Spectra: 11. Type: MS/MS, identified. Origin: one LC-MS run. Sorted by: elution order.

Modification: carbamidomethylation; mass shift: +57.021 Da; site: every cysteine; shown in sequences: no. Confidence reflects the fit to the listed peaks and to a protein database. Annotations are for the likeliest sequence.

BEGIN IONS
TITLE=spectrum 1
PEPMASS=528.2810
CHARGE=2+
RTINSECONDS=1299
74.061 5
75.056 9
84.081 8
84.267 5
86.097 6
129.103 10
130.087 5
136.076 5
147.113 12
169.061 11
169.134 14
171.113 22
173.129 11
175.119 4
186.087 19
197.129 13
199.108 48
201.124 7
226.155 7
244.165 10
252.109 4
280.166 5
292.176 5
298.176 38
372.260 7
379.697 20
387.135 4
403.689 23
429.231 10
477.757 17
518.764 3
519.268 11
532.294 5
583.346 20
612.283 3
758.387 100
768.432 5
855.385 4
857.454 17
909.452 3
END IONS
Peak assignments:
y1 147.113
y3 372.260
y4 532.294
y6 758.387
y6^2 379.697
y7 857.454
y7^2 429.231
y8^2 477.757
b2 199.108
b3 298.176
b8 909.452
y1-H2O 129.103
y1-NH3 130.087
b3-H2O 280.166
a1 74.061
a2 171.113
internal-PV-CO 169.134
internal-PV 197.129
internal-PK 226.155
internal-PEC 387.135
internal-PECPK 612.283
imm. K-NH3 84.081
Candidate: TPVPECPKK (98%)
Modified residues: only the fixed ones
Calculated monoisotopic mass: 1054.5481 Da
Observed mass: 1054.547 Da
Residues the ladder does not order: P4-E5, P7-K8

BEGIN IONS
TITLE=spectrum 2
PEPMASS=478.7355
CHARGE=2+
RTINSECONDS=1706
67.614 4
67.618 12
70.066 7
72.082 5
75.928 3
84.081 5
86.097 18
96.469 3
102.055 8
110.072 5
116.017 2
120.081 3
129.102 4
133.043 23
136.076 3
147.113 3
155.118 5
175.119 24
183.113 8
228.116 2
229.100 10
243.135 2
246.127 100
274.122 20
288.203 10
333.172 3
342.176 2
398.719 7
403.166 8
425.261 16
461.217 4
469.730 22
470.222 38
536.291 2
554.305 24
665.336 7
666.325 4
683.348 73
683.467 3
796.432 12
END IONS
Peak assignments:
y1 175.119
y2 288.203
y3 425.261
y4 554.305
y5 683.348
y5^2 342.176
y6 796.432
y6^2 398.719
b2 274.122
b3 403.166
y4-H2O 536.291
y5-H2O 665.336
y5-NH3 666.325
y5-H2O^2 333.172
a1 133.043
a2 246.127
parent-H2O^2 469.730
parent-NH3^2 470.222
internal-LE 243.135
imm. L/I 86.097
imm. E 102.055
imm. H 110.072
Candidate: CLEEHLR (99%)
Modified residues: only the fixed ones
Calculated monoisotopic mass: 955.4546 Da
Observed mass: 955.456 Da
Residues the ladder does not order: none

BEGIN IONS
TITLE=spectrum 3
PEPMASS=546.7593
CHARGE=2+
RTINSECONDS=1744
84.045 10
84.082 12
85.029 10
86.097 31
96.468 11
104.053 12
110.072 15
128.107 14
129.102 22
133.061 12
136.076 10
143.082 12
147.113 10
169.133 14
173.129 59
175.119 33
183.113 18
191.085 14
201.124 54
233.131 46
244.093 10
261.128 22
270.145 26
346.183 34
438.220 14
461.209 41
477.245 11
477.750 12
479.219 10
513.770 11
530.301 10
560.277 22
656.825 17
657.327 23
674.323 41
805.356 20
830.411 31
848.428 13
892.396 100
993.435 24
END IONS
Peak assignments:
y1 175.119
y3 346.183
y4 461.209
y5 560.277
y6 674.323
y7 805.356
y8 892.396
y9 993.435
b2 201.124
b2-H2O 183.113
b3-H2O 270.145
a2 173.129
imm. M 104.053
Candidate: VTSMNVDGNR (99%)
Modified residues: none
Calculated monoisotopic mass: 1091.5030 Da
Species: Pristionchus pacificus
Observed mass: 1091.504 Da
Residues the ladder does not order: G8-N9

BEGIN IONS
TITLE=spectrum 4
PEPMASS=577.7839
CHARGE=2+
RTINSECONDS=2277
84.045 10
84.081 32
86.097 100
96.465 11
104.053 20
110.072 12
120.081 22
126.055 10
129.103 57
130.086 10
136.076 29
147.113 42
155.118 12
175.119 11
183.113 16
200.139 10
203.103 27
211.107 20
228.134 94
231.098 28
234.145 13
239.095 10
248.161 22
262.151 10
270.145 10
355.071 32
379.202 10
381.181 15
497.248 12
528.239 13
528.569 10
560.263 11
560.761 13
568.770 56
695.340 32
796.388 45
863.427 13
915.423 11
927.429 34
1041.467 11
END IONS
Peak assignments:
y1 147.113
y2 234.145
y3 381.181
y6 695.340
y7 796.388
y8 927.429
y9 1041.467
b2 228.134
y1-H2O 129.103
y1-NH3 130.086
y8-CH4SO 863.427
b2-NH3 211.107
a2 200.139
imm. K-NH3 84.081
imm. L/I 86.097
imm. M 104.053
Candidate: LNMTNTVM[Oxidation]SK (99%)
Modified residues: oxidation on M8
Calculated monoisotopic mass: 1153.5471 Da
Observed mass: 1153.553 Da
Residues the ladder does not order: N5-V7

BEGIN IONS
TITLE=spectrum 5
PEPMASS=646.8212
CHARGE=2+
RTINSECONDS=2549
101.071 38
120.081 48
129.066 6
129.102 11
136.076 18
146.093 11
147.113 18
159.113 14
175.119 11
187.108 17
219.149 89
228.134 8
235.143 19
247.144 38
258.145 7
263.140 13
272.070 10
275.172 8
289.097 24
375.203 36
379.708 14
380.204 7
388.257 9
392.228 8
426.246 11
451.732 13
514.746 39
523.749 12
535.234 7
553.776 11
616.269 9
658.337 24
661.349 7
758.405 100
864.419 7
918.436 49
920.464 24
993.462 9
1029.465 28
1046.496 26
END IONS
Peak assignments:
y1 147.113
y2 275.172
y3 388.257
y6 661.349
y7 758.405
y7^2 379.708
y8 918.436
y9 1046.496
y9^2 523.749
b2 247.144
b3 375.203
b4 535.234
y1-H2O 129.102
y2-NH3 258.145
y9-NH3 1029.465
y9-H2O^2 514.746
a2 219.149
internal-VQ 228.134
internal-QC 289.097
imm. Q 101.071
imm. F 120.081
Candidate: FVQCPSGEIQK (99%)
Modified residues: only the fixed ones
Calculated monoisotopic mass: 1291.6231 Da
Species: Pristionchus pacificus
Observed mass: 1291.628 Da
Residues the ladder does not order: F1-V2, S6-E8

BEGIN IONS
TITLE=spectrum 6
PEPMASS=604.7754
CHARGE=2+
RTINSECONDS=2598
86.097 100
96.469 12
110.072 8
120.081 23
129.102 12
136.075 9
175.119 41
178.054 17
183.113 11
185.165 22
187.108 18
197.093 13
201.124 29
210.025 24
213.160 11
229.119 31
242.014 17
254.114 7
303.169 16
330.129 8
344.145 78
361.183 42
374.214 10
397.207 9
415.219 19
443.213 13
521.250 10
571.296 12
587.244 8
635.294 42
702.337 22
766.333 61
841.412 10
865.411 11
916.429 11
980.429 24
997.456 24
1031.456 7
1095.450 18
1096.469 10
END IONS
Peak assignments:
y1 175.119
y3 374.214
y4 521.250
y5 635.294
y6 766.333
y8 980.429
y9 1095.450
b2 229.119
b3 344.145
b4 443.213
y5-CH4SO 571.296
y6-CH4SO 702.337
y8-CH4SO 916.429
y9-CH4SO 1031.456
a2 201.124
a4 415.219
internal-DDV 330.129
imm. L/I 86.097
Candidate: LDDVMNM[Oxidation]AQR (99%)
Modified residues: oxidation on M7
Calculated monoisotopic mass: 1207.5325 Da
Species: Pristionchus pacificus
Observed mass: 1207.536 Da
Residues the ladder does not order: A8-Q9

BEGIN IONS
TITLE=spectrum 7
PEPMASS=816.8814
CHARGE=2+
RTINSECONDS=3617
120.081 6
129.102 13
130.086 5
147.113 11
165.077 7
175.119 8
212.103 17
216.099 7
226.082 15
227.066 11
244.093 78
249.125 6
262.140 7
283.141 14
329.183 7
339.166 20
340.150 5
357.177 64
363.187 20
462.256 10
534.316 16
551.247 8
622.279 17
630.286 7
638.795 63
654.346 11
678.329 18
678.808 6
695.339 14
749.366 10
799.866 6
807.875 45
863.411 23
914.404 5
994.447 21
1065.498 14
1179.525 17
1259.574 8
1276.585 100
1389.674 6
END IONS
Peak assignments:
y1 147.113
y2 262.140
y3 363.187
y4 462.256
y6 678.329
y7 749.366
y8 863.411
y9 994.447
y10 1065.498
y11 1179.525
y12 1276.585
y12^2 638.795
y13 1389.674
y13^2 695.339
b2 244.093
b3 357.177
y1-H2O 129.102
y1-NH3 130.086
y12-NH3^2 630.286
b2-H2O 226.082
b2-NH3 227.066
b3-H2O 339.166
b3-NH3 340.150
b5-NH3 551.247
b6-NH3 622.279
a2 216.099
a3 329.183
parent-H2O^2 807.875
internal-PN 212.103
internal-PNA 283.141
Candidate: QDLPNAMNASEVTDK (99%)
Modified residues: none
Calculated monoisotopic mass: 1631.7461 Da
Species: Pristionchus pacificus
Observed mass: 1631.748 Da
Residues the ladder does not order: Q1-D2, S10-E11

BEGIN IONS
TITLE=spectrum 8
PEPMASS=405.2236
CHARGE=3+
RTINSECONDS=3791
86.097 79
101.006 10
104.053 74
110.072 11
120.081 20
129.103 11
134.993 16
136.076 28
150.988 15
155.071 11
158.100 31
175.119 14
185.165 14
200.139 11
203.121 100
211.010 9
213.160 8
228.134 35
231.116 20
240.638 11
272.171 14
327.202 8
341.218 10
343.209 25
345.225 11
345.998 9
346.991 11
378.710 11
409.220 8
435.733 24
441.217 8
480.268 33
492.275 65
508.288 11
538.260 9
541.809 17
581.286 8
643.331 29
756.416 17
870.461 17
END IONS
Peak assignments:
y1 175.119
y2 272.171
y3 343.209
y4 480.268
y4^2 240.638
y5 643.331
y6 756.416
y6^2 378.710
y7 870.461
y7^2 435.733
y8^2 492.275
y9^2 541.809
b2 231.116
b4-NH3 441.217
a2 203.121
internal-VL-CO 185.165
internal-LN-CO 200.139
internal-VL 213.160
internal-LN 228.134
internal-VLN 327.202
internal-LNL 341.218
imm. L/I 86.097
imm. M 104.053
imm. H 110.072
imm. Y 136.076
Candidate: MVLNLYHAPR (99%)
Modified residues: none
Calculated monoisotopic mass: 1212.6437 Da
Species: Pristionchus pacificus
Observed mass: 1212.649 Da
Residues the ladder does not order: none

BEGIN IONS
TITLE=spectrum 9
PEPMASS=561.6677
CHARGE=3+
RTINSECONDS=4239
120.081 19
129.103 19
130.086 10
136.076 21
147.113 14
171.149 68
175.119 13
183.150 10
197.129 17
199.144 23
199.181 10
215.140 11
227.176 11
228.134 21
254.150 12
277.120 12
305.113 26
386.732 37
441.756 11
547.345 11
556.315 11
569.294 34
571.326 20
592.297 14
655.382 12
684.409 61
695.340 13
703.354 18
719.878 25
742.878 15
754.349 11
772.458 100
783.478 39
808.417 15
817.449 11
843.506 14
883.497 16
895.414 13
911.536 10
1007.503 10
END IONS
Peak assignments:
y1 147.113
y5 547.345
y7 772.458
y7^2 386.732
b5 571.326
b6 684.409
b7 783.478
b8 911.536
y1-H2O 129.103
y1-NH3 130.086
y4-NH3^2 215.140
y8-NH3 883.497
y8-H2O^2 441.756
internal-VQ 228.134
internal-PPTFL 556.315
internal-PPTFLV 655.382
imm. F 120.081
Candidate: KPPTFLVQPQTVTVK (90%)
Modified residues: none
Calculated monoisotopic mass: 1681.9767 Da
Species: Pristionchus pacificus
Observed mass: 1681.981 Da
Residues the ladder does not order: K1-F5, P9-Q10, T11-V14

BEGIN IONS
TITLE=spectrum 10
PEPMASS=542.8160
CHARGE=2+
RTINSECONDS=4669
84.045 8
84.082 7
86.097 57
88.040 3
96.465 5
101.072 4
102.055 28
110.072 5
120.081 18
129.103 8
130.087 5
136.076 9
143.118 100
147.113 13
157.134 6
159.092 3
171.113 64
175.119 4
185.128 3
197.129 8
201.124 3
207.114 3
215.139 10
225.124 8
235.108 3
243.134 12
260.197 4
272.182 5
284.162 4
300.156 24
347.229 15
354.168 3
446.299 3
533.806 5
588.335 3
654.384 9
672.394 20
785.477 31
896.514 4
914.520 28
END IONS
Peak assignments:
y1 147.113
y2 260.197
y3 347.229
y4 446.299
y5^2 272.182
y6 672.394
y7 785.477
y8 914.520
b2 171.113
b3 300.156
y1-H2O 129.103
y1-NH3 130.087
y6-H2O 654.384
y8-H2O 896.514
a2 143.118
parent-H2O^2 533.806
internal-PV 197.129
internal-SL 201.124
internal-LE-CO 215.139
internal-LE-H2O 225.124
internal-LE 243.134
internal-PVS 284.162
imm. E-H2O 84.045
imm. K-NH3 84.082
imm. L/I 86.097
imm. E 102.055
Candidate: GLELEPVSLK (99%)
Modified residues: none
Calculated monoisotopic mass: 1083.6176 Da
Species: Pristionchus pacificus
Observed mass: 1083.617 Da
Residues the ladder does not order: G1-L2

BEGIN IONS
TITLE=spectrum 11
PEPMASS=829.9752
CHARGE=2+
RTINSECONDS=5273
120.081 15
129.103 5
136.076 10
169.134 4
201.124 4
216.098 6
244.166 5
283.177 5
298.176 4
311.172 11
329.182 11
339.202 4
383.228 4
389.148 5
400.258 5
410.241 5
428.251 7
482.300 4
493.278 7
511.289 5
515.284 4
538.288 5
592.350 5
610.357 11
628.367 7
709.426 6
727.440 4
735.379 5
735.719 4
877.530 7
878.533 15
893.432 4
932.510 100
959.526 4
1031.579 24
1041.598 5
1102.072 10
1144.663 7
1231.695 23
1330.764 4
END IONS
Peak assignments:
y8 932.510
y9 1031.579
y10 1144.663
y11 1231.695
y12 1330.764
b3 216.098
b4 329.182
b5 428.251
b6 515.284
b7 628.367
b8 727.440
y1-H2O 129.103
b4-H2O 311.172
b5-H2O 410.241
b7-H2O 610.357
b8-H2O 709.426
a5 400.258
internal-SL 201.124
internal-PPTEI 538.288
imm. F 120.081
Candidate: GASLVSLVPPTEITFK (90%)
Modified residues: none
Calculated monoisotopic mass: 1657.9291 Da
Species: Pristionchus pacificus
Observed mass: 1657.936 Da
Residues the ladder does not order: G1-S3, P9-K16

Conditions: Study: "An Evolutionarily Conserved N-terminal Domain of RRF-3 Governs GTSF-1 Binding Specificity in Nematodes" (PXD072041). The study covers Caenorhabditis briggsae and Pristionchus pacificus. The study tests whether the nematode GTSF-1 binds the RNA-dependent RNA polymerase RRF-3, rather than PIWI, across nematode species, and maps the binding domain. Immunoprecipitation with mass spectrometry of GTSF-1 from gravid adult lysates of C. briggsae and P. pacificus was compared with rabbit IgG control pull-downs or gtsf-1 deletion animals, with 4 biological replicates. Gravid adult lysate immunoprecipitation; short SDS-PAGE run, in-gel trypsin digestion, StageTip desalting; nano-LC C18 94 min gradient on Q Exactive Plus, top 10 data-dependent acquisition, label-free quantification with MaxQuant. Recorded for this sample: material: whole animals (gravid adults); genotype: wild type; treatment: IgG control (rabbit IgG); time: adult; extract: immunoprecipitation. Cleaved with trypsin. Instrument = Q Exactive Plus; fragmentation = HCD.